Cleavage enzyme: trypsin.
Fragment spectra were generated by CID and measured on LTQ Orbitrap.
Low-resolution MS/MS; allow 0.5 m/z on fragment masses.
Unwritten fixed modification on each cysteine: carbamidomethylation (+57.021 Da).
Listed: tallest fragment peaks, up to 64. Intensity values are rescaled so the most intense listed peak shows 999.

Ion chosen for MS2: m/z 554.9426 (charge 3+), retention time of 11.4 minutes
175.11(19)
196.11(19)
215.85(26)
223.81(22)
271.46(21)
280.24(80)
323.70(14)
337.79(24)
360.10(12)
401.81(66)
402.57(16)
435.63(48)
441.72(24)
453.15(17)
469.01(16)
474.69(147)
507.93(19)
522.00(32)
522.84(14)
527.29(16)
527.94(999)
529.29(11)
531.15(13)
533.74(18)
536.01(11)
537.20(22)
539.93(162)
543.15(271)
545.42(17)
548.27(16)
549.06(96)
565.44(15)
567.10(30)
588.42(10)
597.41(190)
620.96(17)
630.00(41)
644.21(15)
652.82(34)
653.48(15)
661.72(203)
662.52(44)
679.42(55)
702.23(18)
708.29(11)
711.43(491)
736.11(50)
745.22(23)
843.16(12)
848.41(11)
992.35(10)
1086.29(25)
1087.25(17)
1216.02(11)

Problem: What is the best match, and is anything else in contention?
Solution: QIVEDM[Oxidation]EKDEVRR, near certain, 99%

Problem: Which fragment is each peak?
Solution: 215.85 (y3++), 280.24 (y4++), 337.79 (y5++), 401.81 (y6++), 441.72 (y10+++), 474.69 (y11+++), 539.93 (y8++), 549.06 (precursor-H2O+++), 597.41 (y9++), 652.82 (y10-H2O++), 661.72 (y10++), 711.43 (y11++), 745.22 (b12++)

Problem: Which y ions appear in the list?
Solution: y3, y4, y5, y6, y8, y9, y10 and y11.

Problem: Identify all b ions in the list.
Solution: b12.

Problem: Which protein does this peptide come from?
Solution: Polyribonucleotide nucleotidyltransferase (pnp, A0A2T5IRH4), residues 299 to 311.